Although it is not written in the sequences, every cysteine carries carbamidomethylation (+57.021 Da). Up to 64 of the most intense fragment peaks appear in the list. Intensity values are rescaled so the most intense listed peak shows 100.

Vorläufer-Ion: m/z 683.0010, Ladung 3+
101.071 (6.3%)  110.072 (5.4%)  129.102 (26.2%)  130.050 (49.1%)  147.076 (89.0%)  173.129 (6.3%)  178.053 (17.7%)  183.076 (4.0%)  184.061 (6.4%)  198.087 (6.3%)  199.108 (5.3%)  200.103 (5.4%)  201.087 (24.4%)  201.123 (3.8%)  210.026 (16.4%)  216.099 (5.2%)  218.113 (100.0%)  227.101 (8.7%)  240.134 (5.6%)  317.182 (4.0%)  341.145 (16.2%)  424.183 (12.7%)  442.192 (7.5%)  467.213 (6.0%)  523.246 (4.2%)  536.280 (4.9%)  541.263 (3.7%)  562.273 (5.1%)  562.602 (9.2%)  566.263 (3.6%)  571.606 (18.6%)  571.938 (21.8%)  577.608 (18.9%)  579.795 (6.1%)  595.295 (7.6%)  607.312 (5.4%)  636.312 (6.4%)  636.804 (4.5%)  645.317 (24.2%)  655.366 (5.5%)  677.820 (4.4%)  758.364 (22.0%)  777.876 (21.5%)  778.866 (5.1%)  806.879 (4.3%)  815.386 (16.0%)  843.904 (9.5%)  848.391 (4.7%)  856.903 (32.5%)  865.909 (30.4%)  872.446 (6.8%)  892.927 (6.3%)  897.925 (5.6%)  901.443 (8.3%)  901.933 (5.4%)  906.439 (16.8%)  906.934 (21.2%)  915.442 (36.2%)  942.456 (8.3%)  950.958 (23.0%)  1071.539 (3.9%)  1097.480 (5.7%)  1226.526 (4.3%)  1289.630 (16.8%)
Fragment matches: 147.076: y1 +Q | 218.113: y2 +A | 317.182: y3 +V | 758.364: y7 | 129.102: b2++ +KK | 536.280: b9++ | 579.795: b10++ +S | 1289.630: b11 +M | 645.317: b11++ | 815.386: b14++ +PEN | 865.909: b15++ +T | 915.442: b16++ +V | 950.958: b17++ +A | 130.050: y1-NH3 | 200.103: y2-H2O | 201.087: y2-NH3 | 636.312: b11-H2O++ | 636.804: b11-NH3++ | 806.879: b14-NH3++ | 856.903: b15-H2O++ | 906.439: b16-H2O++ | 906.934: b16-NH3++ | 942.456: b17-NH3++ | 173.129: int TV-CO | 198.087: int NT-H2O | 199.108: int PE-CO | 201.123: int TV | 216.099: int NT | 227.101: int PE | 341.145: int PEN | 442.192: int PENT | 541.263: int PENTV | 101.071: imm. Q
Suggested sequence: KKERNTDQASMPENTVAQ
Est. probability: 99%
Modified residues: none; Elemental formula: C82H139N27O32S; Precursor error: +0.6 ppm; Share of listed intensity explained: 71%; Backbone bonds with an ion: 8 of 17; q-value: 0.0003; From protein: Myosin-10 (MYH10, P35580); Residues: 362-379; Specificity: one end was not made by the enzyme

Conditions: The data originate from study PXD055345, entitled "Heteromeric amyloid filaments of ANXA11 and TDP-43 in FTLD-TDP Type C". Derived from Homo sapiens. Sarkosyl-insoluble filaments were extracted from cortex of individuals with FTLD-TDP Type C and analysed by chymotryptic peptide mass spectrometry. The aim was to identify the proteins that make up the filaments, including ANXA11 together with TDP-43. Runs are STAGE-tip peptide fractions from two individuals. The sample: material: prefrontal cortex, sarkosyl-insoluble filament extract; clinical group: FTLD-TDP type C; extract: sarkosyl-insoluble, chymotrypsin digest; fraction: 1. Proteolysis: chymotrypsin. Measured on Q Exactive Plus (HCD).